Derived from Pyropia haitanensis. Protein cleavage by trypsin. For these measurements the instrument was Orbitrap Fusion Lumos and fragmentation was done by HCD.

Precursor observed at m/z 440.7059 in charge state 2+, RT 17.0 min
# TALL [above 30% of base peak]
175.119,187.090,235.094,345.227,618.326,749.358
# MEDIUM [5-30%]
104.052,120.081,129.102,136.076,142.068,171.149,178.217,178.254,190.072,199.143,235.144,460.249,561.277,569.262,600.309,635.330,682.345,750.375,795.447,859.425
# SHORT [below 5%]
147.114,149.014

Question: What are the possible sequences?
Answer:
  MMGTDGLR - 0.99

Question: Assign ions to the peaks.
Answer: 104.052 is M immonium, 175.119 is y1, 235.094 is a2, 345.227 is y3, 460.249 is y4, 600.309 is y6-18, 618.326 is y6, 749.358 is y7

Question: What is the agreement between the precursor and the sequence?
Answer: Expected m/z 440.7044; deviation +3.4 ppm.